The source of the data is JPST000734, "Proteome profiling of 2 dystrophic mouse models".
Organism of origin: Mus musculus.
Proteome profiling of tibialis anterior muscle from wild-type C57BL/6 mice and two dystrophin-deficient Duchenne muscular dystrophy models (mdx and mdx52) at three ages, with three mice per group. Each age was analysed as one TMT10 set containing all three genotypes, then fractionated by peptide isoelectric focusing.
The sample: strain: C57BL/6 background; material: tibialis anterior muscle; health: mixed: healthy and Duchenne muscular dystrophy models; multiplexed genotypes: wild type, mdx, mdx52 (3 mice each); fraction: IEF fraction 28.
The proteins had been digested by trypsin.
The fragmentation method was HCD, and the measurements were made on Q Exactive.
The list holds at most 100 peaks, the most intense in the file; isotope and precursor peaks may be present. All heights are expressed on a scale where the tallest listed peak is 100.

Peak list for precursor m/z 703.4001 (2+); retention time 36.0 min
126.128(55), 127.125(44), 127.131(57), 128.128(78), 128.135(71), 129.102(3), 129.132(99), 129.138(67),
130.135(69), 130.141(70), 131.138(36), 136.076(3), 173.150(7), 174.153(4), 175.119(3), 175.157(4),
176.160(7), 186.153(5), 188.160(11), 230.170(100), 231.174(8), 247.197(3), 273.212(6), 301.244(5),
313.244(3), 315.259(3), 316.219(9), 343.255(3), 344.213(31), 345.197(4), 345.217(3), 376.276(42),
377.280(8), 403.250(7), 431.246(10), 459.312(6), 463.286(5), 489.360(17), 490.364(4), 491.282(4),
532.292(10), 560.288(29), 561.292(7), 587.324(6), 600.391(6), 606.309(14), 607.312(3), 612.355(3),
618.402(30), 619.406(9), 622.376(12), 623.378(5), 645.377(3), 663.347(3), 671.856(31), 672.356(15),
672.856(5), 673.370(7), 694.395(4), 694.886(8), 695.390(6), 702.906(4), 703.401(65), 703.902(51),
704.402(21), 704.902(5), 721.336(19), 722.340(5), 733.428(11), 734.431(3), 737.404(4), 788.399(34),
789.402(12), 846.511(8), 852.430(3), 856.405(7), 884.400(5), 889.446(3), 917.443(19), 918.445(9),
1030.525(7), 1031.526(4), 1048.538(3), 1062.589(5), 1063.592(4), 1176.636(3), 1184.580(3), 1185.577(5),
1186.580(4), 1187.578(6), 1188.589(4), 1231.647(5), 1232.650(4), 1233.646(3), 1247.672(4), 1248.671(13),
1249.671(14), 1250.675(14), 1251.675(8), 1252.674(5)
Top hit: (tmt)-NSEIDELK(tmt) (confident)
Share of listed intensity explained: 79%
Bonds covered: 7 of 7
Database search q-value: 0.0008
Species: Mus musculus
Residues whose order the peaks leave open: none
Labelled peaks: y1 (376.276), y2 (489.360), y3 (618.402), y4 (733.428), y5 (846.511), y7 (1062.589), b1 (344.213), b2 (431.246), b3 (560.288), b4 (673.370), b5 (788.399), b6 (917.443), b7 (1030.525), y3-H2O (600.391), a1 (316.219), a2 (403.250), a3 (532.292), a4 (645.377), a6 (889.446), parent-H2O++ (694.395), parent-NH3++ (694.886), parent++ (703.401), intact tag (230.170), reporter (126.128), reporter (127.125), reporter (127.131), reporter (128.128), reporter (128.135), reporter (129.132), reporter (129.138), reporter (130.135), reporter (130.141), reporter (131.138), intact tag isotope (231.174), b1 isotope (345.217), y1 isotope (377.280), y2 isotope (490.364), b3 isotope (561.292), y3 isotope (619.406), parent-NH3++ isotope (695.390), parent++ isotope (703.902), parent++ 2nd isotope (704.402), parent++ 3rd isotope (704.902), y4 isotope (734.431), b5 isotope (789.402), b6 isotope (918.445), b7 isotope (1031.526), y7 isotope (1063.592)